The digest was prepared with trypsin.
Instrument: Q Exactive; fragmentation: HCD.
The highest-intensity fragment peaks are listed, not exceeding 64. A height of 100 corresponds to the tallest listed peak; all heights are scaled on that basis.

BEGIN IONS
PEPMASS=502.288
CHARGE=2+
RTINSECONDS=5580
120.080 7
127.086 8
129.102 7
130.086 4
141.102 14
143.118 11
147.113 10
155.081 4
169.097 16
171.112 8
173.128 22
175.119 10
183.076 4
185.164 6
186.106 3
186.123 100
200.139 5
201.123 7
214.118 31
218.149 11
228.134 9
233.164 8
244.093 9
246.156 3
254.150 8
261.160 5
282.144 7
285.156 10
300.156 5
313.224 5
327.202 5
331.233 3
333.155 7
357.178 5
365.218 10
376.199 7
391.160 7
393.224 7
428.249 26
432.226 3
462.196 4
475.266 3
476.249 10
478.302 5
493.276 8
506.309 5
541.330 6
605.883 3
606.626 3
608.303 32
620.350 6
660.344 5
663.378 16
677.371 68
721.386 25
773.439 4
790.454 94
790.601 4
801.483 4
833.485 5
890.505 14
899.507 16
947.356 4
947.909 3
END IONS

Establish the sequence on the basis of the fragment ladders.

The precursor, m/z 502.288 with charge state 2+, has neutral mass 1002.561 Da.

Start at 19.018 (water plus a proton) and follow the y series from the C-terminus:
y1 175.119: +156.101 = R
y2 246.156: +71.037 = A
y3 393.224: +147.068 = F
y4 506.309: +113.085 = L/I
y5 620.350: +114.041 = N
y6 677.371: +57.021 = G
y7 790.454: +113.083 = L/I
What is left from the last y ion to MH+: 213.11 = possibly G + R, or N + V (order not shown)

b series from the N-terminal end, starting value H+ (1.007):
b2 214.118: +213.111 = possibly G + R, or N + V (order not shown)
b3 327.202: +113.084 = L/I

These steps get as far as <gap 213.111>LGNLFAR, leaving the gaps open. Any L could be I.

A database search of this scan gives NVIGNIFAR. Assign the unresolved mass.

213.111: NV, 213.111 by calculation
Its calculated mass is 1002.561 Da, and the precursor gives 1002.561.

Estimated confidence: almost certain
Annotated peaks: 120.080: imm(F), 143.118: int(IG-28), 171.112: int(IG), 175.119: y1, 186.123: a2, 200.139: int(NI-28), 214.118: b2, 228.134: int(NI), 233.164: int(IF-28), 246.156: y2, 261.160: int(IF), 285.156: int(IGN), 327.202: b3, 376.199: y3-17, 393.224: y3, 432.226: int(GNIF), 493.276: precursor-18^2+, 506.309: y4, 620.350: y5, 660.344: y6-17, 677.371: y6, 790.454: y7